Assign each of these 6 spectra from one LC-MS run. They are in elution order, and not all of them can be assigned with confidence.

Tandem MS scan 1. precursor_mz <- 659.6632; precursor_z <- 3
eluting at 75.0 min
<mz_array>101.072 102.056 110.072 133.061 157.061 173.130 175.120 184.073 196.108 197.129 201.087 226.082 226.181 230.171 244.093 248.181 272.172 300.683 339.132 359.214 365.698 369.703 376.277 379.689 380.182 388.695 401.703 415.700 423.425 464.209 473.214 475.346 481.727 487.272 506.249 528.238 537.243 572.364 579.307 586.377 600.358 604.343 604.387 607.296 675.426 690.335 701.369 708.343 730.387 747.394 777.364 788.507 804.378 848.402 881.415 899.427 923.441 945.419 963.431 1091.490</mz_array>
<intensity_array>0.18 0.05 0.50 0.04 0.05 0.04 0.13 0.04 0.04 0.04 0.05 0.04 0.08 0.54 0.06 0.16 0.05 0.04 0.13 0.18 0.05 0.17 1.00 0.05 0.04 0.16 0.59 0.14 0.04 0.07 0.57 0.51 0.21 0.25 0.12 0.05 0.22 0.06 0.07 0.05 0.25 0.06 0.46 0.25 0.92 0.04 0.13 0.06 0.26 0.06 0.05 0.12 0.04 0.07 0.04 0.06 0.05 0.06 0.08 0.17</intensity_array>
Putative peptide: [TMT6plex]-EM[Oxidation]TTS[Phospho]ADQIAEVK[TMT6plex] 90% / [TMT6plex]-EM[Oxidation]TT[Phospho]SADQIAEVK[TMT6plex] 5%
The fragments leave the site open.
Formula: C74[13C]8H140N17[15N]2O32PS; Bonds covered: 9 of 12; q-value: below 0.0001
Peak assignments, taking the likeliest candidate: 376.277 = y1 +K[TMT6plex], 475.346 = y2 +V, 604.387 = y3 +E, 675.426 = y4 +A, 788.507 = y5 +I, 359.214 = b1 +[TMT6plex]-E, 506.249 = b2 +M[Oxidation], 607.296 = b3 +T, 708.343 = b4 +T, 586.377 = y3-H2O, 690.335 = b4-H2O, 777.364 = b5-H3PO4, 848.402 = b6-H3PO4, 963.431 = b7-H3PO4, 1091.490 = b8-H3PO4, 579.307 = a3, 201.087 = internal-AE, 244.093 = internal-DQ, 101.072 = Q immonium, 102.056 = E immonium, 230.171 = intact tag

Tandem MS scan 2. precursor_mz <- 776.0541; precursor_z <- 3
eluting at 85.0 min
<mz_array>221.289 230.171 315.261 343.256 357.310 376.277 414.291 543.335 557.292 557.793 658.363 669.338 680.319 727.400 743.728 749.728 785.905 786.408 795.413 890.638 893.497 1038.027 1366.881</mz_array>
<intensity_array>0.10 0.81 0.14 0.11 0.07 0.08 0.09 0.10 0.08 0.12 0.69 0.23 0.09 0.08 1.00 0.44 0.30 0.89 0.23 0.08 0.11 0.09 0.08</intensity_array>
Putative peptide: [TMT6plex]-IAEDPSRDGPSPTS[Phospho]GSSK[TMT6plex] 25% / [TMT6plex]-IAEDPSRDGPSPTSGSS[Phospho]K[TMT6plex] 25% / [TMT6plex]-IAEDPSRDGPSPTSGS[Phospho]SK[TMT6plex] 15% / [TMT6plex]-IAEDPSRDGPSPT[Phospho]SGSSK[TMT6plex] 15%
The fragments leave the site open.
Peak assignments, taking the likeliest candidate: 376.277 = y1 +K[TMT6plex], 343.256 = b1 +[TMT6plex]-I, 414.291 = b2 +A, 543.335 = b3 +E, 658.363 = b4 +D, 557.292 = b8++, 785.905 = y14-H3PO4++, 669.338 = b11-NH3++, 315.261 = a1, 230.171 = intact tag

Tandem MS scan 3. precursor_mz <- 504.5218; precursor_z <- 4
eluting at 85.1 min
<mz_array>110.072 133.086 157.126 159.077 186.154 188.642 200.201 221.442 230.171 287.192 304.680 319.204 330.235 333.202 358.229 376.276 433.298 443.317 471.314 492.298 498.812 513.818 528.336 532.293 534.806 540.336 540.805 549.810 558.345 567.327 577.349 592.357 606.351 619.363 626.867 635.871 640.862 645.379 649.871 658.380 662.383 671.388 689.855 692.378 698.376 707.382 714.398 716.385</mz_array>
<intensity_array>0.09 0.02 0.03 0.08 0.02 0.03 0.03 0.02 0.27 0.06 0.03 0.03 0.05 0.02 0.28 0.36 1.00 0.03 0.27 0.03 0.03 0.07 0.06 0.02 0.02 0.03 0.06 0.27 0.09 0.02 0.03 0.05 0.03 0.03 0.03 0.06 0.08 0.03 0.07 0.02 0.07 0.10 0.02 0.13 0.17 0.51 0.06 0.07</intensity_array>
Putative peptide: [TMT6plex]-GALSSS[Phospho]LRDLSDAGK[TMT6plex] 90% / [TMT6plex]-GALSS[Phospho]SLRDLSDAGK[TMT6plex] 5%
The fragments leave the site open.
Formula: C76[13C]8H146N21[15N]2O31P; Bonds covered: 8 of 14; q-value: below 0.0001
Peak assignments, taking the likeliest candidate: 376.276 = y1 +K[TMT6plex], 188.642 = y1++, 433.298 = y2 +G, 619.363 = y4 +DA, 287.192 = b1 +[TMT6plex]-G, 358.229 = b2 +A, 471.314 = b3 +L, 558.345 = b4 +S, 645.379 = b5 +S, 540.336 = b4-H2O, 714.398 = b6-H3PO4, 492.298 = b8-H3PO4++, 549.810 = b9-H3PO4++, 606.351 = b10-H3PO4++, 649.871 = b11-H3PO4++, 689.855 = b11-H2O++, 707.382 = b12-H3PO4++, 330.235 = a2, 443.317 = a3, 230.171 = intact tag

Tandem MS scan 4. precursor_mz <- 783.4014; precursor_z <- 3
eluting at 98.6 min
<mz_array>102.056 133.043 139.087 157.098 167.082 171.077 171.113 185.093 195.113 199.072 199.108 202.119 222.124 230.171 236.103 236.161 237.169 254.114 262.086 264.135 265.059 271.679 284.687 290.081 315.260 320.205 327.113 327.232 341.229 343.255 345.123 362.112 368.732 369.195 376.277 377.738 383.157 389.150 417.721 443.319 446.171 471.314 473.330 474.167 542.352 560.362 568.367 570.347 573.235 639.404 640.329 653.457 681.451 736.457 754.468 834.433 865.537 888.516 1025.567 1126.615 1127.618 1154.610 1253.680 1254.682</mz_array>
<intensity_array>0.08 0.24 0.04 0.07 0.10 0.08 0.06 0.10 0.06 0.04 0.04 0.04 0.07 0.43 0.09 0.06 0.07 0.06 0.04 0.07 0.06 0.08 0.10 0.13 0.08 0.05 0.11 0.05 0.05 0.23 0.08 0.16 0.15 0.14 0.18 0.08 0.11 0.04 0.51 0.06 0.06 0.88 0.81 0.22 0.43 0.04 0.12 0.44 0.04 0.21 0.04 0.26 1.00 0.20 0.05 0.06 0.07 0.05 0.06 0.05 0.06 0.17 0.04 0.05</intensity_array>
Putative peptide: [TMT6plex]-LQPLPSC[Carbamidomethyl]EVC[Carbamidomethyl]TPPS[Phospho]PK[TMT6plex] 99%
Formula: C94[13C]8H169N22[15N]2O32PS2; Bonds covered: 13 of 15; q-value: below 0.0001
Peak assignments: 376.277 = y1 +K[TMT6plex], 473.330 = y2 +P, 237.169 = y2++, 640.329 = y3 +S[Phospho], 369.195 = y4++ +P, 834.433 = y5 +P, 417.721 = y5++, 343.255 = b1 +[TMT6plex]-L, 471.314 = b2 +Q, 568.367 = b3 +P, 681.451 = b4 +L, 865.537 = b6 +PS, 1025.567 = b7 +C[Carbamidomethyl], 1154.610 = b8 +E, 1253.680 = b9 +V, 542.352 = y3-H3PO4, 271.679 = y3-H3PO4++, 639.404 = y4-H3PO4, 320.205 = y4-H3PO4++, 736.457 = y5-H3PO4, 368.732 = y5-H3PO4++, 315.260 = a1, 443.319 = a2, 653.457 = a4, 1126.615 = a8, 157.098 = internal-PS-CO, 167.082 = internal-PS-H2O, 171.113 = internal-TP-CO, 185.093 = internal-PS, 195.113 = internal-PP, 199.108 = internal-TP, 262.086 = internal-C[Carbamidomethyl]T, 265.059 = internal-PS[Phospho], 290.081 = internal-C[Carbamidomethyl]E, 327.113 = internal-PSC[Carbamidomethyl]-H2O, 345.123 = internal-PSC[Carbamidomethyl], 362.112 = internal-PPS[Phospho], 389.150 = internal-C[Carbamidomethyl]EV, 474.167 = internal-PSC[Carbamidomethyl]E, 573.235 = internal-PSC[Carbamidomethyl]EV, 102.056 = E immonium, 133.043 = C(cam) immonium, 230.171 = intact tag, 1127.618 = a8 M+1, 1254.682 = b9 M+1

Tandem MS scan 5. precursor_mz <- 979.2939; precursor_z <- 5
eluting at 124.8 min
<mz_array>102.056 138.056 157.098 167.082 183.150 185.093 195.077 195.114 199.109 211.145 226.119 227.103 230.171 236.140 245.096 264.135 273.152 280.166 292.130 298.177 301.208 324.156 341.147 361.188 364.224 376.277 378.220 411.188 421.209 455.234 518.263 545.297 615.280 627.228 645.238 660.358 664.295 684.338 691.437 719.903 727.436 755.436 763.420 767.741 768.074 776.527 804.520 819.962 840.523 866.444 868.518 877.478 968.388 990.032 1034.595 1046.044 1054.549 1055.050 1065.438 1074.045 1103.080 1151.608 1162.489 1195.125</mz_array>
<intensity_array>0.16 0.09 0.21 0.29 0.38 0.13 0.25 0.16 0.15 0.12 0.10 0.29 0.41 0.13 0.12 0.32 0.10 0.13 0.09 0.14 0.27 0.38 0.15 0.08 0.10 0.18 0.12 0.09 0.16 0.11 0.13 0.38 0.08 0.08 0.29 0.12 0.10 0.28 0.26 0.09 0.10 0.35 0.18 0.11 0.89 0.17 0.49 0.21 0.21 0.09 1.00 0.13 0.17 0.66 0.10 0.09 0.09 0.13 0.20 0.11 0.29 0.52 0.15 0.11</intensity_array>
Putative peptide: [TMT6plex]-APM[Oxidation]PLLPS[Phospho]PPPPEPESSEDPISPPEPQDLSSSIC[Carbamidomethyl]K[TMT6plex]EEK[TMT6plex] 80%
Peak assignments: 376.277 = y1 +K[TMT6plex], 719.903 = y8++, 763.420 = y9++ +S, 819.962 = y10++ +L, 877.478 = y11++ +D, 990.032 = y13++ +PQ, 660.358 = y13+++, 1054.549 = y14++ +E, 1103.080 = y15++ +P, 1151.608 = y16++ +P, 768.074 = y16+++, 1195.125 = y17++ +S, 301.208 = b1 +[TMT6plex]-A, 545.297 = b3 +PM[Oxidation], 755.436 = b5 +PL, 868.518 = b6 +L, 1046.044 = y14-NH3++, 691.437 = b5-CH4SO, 804.520 = b6-CH4SO, 1034.595 = b8-H3PO4, 727.436 = a5, 840.523 = a6, 157.098 = internal-SP-CO, 167.082 = internal-SP-H2O, 183.150 = internal-PL-CO, 185.093 = internal-SP, 195.114 = internal-PP, 199.109 = internal-PE-CO, 211.145 = internal-PL, 226.119 = internal-PQ, 227.103 = internal-PE, 245.096 = internal-PM[Oxidation], 280.166 = internal-PIS-H2O, 298.177 = internal-PIS, 324.156 = internal-PPE, 341.147 = internal-PQD, 411.188 = internal-SPPE, 421.209 = internal-PPPE, 455.234 = internal-PM[Oxidation]PL, 518.263 = internal-PPPPE, 645.238 = internal-PESSED, 664.295 = internal-PPEPQD, 102.056 = E immonium, 230.171 = intact tag, 1055.050 = y14++ M+1

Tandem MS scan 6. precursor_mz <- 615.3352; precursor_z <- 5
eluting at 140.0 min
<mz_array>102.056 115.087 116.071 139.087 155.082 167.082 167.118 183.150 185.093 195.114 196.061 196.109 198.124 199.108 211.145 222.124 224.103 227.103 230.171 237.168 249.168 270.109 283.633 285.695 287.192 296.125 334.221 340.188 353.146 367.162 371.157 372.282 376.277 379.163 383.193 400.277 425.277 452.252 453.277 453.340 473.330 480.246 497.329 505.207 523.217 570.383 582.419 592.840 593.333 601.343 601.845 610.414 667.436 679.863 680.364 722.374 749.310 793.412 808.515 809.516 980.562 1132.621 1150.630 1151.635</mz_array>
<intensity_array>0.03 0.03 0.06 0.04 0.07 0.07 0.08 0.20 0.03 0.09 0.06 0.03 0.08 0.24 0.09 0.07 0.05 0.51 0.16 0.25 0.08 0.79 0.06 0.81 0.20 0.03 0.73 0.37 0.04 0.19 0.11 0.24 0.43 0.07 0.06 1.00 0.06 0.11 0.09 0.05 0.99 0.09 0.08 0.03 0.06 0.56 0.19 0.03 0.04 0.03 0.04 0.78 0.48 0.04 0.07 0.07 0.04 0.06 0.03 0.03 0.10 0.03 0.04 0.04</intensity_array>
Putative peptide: [TMT6plex]-GIPLPTGDTS[Phospho]PEPELLPGDPLPPPK[TMT6plex] 70% / [TMT6plex]-GIPLPTGDT[Phospho]SPEPELLPGDPLPPPK[TMT6plex] 20%
The fragments leave the site open.
Peak assignments, taking the likeliest candidate: 376.277 = y1 +K[TMT6plex], 473.330 = y2 +P, 237.168 = y2++, 570.383 = y3 +P, 285.695 = y3++, 667.436 = y4 +P, 334.221 = y4++, 287.192 = b1 +[TMT6plex]-G, 400.277 = b2 +I, 497.329 = b3 +P, 610.414 = b4 +L, 808.515 = b6 +PT, 980.562 = b8 +GD, 1150.630 = b10-H3PO4, 372.282 = a2, 582.419 = a4, 155.082 = internal-PG, 167.118 = internal-PP-CO, 183.150 = internal-IP-CO, 195.114 = internal-PP, 199.108 = internal-PT, 211.145 = internal-IP, 227.103 = internal-PE, 270.109 = internal-PGD, 340.188 = internal-PEL, 367.162 = internal-PGDP, 371.157 = internal-PTGD, 383.193 = internal-LPGD, 480.246 = internal-PGDPL, 102.056 = E immonium, 230.171 = intact tag, 809.516 = b6 M+1, 1151.635 = b10-H3PO4 M+1

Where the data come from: The biological material was derived from Mus musculus. Conditions of this sample: method: TMT labelled, phosphopeptide enrichment, LC-MS/MS. Proteins were digested with trypsin. The data were collected using HCD fragmentation.